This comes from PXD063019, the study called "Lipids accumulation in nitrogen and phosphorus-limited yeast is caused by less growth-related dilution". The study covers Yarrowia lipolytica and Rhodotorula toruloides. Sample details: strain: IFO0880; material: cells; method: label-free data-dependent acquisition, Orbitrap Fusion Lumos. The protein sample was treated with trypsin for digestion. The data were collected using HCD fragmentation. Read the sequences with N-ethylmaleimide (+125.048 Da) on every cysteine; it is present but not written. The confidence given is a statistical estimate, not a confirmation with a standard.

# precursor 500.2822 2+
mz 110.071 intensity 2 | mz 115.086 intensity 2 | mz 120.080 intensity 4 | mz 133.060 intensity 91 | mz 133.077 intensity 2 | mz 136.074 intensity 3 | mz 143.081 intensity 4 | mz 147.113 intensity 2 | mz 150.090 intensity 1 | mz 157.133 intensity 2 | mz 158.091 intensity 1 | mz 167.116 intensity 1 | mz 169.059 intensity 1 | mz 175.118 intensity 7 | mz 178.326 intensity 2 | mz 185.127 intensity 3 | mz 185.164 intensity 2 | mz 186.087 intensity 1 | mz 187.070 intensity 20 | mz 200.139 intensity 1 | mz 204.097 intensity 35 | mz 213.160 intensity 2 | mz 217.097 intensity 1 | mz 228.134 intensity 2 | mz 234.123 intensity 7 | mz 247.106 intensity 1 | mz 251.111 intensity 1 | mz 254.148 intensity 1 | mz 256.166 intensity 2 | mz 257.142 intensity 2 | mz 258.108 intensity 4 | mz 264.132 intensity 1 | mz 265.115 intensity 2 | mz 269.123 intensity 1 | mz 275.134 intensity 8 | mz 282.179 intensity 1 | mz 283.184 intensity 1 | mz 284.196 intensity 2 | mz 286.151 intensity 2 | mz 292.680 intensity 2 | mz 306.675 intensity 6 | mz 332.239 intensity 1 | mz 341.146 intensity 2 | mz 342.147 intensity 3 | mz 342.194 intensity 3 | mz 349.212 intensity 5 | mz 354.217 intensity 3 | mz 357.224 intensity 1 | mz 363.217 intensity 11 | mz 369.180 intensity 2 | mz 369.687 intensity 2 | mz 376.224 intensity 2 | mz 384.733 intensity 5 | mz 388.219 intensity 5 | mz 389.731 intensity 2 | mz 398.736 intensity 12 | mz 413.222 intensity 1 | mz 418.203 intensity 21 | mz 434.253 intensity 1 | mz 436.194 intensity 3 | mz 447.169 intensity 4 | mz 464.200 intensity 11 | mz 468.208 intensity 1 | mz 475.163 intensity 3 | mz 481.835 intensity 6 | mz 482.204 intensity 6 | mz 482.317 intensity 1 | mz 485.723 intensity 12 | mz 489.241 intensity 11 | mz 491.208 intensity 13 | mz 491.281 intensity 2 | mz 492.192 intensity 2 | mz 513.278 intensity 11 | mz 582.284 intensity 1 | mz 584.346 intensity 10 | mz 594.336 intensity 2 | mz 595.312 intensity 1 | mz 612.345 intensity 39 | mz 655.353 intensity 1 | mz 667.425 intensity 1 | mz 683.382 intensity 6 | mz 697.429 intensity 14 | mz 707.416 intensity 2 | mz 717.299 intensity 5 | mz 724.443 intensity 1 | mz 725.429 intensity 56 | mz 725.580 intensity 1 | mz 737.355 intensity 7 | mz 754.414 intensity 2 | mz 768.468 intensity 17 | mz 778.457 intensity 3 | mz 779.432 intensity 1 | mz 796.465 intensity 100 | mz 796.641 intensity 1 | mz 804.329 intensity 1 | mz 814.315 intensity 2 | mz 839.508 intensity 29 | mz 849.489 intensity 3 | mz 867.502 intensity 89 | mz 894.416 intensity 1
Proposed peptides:
- ERVQVLAAN - 99%
Molecular formula: C42H74N14O14 | Monoisotopic mass: 998.5509 Da | Mass error: -1.0 ppm | Intensity explained: 75% | Bonds covered: 6 of 8 | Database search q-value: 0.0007 | Observed mass: 998.550 Da | Stretches of unproven order: E1-R2, V3-Q4
Marked peaks:
* 115.086 = internal AA-CO
* 133.060 = y1
* 143.081 = internal AA
* 157.133 = internal LA-CO
* 185.127 = internal LA
* 185.164 = internal VL-CO
* 186.087 = y2-H2O
* 187.070 = y2-NH3
* 200.139 = internal VQ-CO
* 204.097 = y2
* 213.160 = internal VL
* 228.134 = internal VQ
* 256.166 = internal LAA
* 257.142 = b4++
* 258.108 = y3-NH3
* 269.123 = b2-NH3
* 275.134 = y3
* 284.196 = internal VLA
* 286.151 = b2
* 306.675 = b5++
* 354.217 = b6-H2O++
* 357.224 = a3
* 363.217 = b6++
* 388.219 = y4
* 389.731 = b7-H2O++
* 398.736 = b7++
* 434.253 = b8++
* 491.281 = parent-H2O++
* 513.278 = b4
* 584.346 = a5
* 594.336 = b5-H2O
* 595.312 = b5-NH3
* 612.345 = b5
* 697.429 = a6
* 707.416 = b6-H2O
* 725.429 = b6
* 768.468 = a7
* 778.457 = b7-H2O
* 779.432 = b7-NH3
* 796.465 = b7
* 839.508 = a8
* 849.489 = b8-H2O
* 867.502 = b8